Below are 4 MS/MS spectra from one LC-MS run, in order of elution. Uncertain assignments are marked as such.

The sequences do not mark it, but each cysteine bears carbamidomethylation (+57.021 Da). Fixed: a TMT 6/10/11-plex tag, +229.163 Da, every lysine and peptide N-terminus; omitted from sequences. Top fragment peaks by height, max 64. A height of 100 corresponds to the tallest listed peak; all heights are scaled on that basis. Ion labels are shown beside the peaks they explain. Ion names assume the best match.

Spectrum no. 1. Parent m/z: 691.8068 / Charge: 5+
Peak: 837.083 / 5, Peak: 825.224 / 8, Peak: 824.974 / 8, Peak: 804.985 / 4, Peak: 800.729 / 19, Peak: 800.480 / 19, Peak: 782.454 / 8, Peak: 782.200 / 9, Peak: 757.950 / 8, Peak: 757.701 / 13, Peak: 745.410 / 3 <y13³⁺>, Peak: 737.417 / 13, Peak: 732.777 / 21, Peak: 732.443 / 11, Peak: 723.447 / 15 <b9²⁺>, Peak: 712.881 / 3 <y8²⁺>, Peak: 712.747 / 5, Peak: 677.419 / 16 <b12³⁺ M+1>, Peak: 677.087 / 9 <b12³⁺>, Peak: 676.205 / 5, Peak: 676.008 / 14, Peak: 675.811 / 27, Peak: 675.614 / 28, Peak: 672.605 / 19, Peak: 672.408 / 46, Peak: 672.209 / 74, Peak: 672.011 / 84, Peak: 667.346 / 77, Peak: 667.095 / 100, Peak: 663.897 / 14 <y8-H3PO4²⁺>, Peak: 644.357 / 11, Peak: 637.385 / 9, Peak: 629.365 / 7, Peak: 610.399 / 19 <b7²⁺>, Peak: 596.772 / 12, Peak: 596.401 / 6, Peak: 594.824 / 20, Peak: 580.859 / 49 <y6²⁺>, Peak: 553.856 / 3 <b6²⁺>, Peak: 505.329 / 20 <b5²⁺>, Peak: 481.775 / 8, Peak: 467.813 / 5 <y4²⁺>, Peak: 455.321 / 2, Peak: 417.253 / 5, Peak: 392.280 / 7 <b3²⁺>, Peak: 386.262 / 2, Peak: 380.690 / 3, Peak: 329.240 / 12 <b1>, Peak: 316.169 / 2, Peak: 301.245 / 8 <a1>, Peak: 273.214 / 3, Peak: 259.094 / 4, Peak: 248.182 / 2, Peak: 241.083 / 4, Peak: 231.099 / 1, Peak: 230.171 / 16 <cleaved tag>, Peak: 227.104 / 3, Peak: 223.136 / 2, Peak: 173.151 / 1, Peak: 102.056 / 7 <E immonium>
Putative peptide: VPKPEPIPEPKEPS[+79.9663]PEKNSK isolated at M+2 [likely]
Measured neutral mass: 3453.998 Da (M+2 peak)

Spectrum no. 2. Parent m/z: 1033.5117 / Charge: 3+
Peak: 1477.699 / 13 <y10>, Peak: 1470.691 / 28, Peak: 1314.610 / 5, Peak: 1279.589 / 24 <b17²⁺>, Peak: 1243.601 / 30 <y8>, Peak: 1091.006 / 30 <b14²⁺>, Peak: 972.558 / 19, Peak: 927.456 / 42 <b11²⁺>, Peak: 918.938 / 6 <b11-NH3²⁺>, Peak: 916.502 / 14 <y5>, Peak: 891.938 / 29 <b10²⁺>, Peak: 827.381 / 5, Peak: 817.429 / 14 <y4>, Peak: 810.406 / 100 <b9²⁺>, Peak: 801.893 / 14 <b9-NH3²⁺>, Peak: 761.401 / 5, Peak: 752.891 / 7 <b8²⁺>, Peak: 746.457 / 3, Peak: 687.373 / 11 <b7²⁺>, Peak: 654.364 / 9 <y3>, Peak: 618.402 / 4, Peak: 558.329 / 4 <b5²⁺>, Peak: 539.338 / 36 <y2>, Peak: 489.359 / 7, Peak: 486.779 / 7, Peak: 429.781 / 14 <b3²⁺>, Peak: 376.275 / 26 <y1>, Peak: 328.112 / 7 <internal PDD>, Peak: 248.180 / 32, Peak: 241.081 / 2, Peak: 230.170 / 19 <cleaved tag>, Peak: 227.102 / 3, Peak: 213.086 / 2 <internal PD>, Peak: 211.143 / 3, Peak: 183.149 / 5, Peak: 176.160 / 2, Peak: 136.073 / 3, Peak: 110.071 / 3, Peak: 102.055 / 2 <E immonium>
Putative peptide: KRDQEEEMDYAPDDVYDYK isolated at M+2 [confident]
Share of listed intensity explained: 77%
Protein: RNA polymerase II-associated factor 1 homolog (PAF1, Q8N7H5)
Measured neutral mass: 3097.513 Da (M+2 peak)

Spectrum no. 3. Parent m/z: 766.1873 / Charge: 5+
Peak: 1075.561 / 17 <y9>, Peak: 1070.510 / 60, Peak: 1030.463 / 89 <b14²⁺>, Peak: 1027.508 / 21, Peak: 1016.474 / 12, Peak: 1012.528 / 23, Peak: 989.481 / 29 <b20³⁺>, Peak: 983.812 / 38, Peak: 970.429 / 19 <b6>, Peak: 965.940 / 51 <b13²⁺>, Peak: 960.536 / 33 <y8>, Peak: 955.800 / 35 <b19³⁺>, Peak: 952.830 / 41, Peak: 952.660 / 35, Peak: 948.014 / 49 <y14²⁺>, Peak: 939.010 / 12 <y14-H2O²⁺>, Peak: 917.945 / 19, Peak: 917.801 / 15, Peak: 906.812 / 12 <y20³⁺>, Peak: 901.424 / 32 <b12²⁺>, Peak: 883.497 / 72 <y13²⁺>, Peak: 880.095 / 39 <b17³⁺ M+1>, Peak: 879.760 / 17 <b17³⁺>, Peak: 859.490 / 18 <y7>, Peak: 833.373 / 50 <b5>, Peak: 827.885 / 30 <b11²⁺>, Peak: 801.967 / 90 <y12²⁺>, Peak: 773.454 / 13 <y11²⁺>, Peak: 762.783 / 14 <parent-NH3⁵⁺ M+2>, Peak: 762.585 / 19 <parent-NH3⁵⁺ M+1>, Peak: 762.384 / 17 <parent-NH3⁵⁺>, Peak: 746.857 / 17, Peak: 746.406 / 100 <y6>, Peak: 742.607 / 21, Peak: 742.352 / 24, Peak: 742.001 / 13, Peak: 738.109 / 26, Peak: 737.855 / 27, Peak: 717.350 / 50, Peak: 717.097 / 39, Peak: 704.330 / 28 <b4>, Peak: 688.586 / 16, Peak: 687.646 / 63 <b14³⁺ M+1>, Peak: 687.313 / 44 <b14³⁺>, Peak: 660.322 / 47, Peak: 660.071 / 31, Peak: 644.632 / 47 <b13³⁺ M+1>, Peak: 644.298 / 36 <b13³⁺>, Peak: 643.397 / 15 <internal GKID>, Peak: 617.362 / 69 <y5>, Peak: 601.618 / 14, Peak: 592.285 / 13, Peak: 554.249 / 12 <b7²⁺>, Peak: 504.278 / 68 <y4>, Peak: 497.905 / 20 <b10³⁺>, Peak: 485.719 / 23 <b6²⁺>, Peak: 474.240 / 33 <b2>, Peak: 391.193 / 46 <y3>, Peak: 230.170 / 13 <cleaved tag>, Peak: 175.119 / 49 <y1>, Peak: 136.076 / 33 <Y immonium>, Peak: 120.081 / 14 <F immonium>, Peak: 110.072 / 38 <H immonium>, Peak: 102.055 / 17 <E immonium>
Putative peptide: EDTEEHHLRDYFEEYGKIDTIEIITDR isolated at M+2 [confident]
Share of listed intensity explained: 72%
Protein: Heterogeneous nuclear ribonucleoproteins A2/B1 (HNRNPA2B1, P22626)
Measured neutral mass: 3825.900 Da (M+2 peak)

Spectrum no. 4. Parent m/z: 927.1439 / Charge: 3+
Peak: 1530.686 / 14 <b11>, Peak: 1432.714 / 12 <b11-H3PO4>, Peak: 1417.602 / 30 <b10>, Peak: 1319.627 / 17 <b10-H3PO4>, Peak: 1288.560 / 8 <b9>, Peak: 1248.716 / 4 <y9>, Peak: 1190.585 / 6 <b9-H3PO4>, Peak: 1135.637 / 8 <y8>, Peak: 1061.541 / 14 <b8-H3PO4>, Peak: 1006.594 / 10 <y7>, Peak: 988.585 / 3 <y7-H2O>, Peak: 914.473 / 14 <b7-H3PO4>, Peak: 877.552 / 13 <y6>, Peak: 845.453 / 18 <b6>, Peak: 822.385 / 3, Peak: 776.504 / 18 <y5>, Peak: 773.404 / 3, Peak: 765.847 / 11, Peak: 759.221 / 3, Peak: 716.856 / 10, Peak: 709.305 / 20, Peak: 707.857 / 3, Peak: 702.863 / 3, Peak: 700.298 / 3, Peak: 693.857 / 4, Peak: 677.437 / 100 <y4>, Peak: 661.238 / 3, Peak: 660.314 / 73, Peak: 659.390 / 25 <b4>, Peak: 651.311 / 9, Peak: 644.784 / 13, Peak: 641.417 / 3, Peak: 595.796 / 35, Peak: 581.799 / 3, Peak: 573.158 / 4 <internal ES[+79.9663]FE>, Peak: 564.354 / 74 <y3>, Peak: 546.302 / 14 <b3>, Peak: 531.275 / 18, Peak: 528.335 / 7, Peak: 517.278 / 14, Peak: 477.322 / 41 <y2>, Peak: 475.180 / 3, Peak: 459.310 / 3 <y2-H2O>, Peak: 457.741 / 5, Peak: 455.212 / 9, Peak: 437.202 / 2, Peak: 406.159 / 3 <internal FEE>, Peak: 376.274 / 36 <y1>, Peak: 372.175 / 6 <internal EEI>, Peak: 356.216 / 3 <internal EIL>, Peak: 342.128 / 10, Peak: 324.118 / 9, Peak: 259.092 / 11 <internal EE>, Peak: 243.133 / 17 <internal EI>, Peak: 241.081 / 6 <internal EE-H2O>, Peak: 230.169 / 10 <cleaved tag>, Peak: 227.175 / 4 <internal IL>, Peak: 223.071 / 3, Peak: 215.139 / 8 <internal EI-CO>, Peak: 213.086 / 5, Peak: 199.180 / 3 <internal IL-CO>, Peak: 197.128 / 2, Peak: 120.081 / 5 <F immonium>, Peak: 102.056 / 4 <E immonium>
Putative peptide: TSQIGES[+79.9663]FEEILEETVISTK isolated at M+1 [confident]
Share of listed intensity explained: 66%
Protein: Alpha-internexin (INA, Q16352)
Measured neutral mass: 2778.410 Da (M+1 peak)

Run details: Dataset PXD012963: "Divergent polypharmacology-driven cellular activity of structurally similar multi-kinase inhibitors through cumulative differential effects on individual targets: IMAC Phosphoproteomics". The sample under study is from Homo sapiens. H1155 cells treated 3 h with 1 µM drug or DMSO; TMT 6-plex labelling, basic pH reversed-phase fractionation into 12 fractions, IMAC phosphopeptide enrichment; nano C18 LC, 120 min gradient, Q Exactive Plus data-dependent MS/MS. Sample conditions: strain: NCI-H1155; material: cells; health: lung cancer cell line; dose: 1 µM; time: 3 h; extract: IMAC phosphopeptide enrichment; tmt channels: DMSO vehicle, foretinib, cabozantinib (duplicates each). The digest was prepared with trypsin.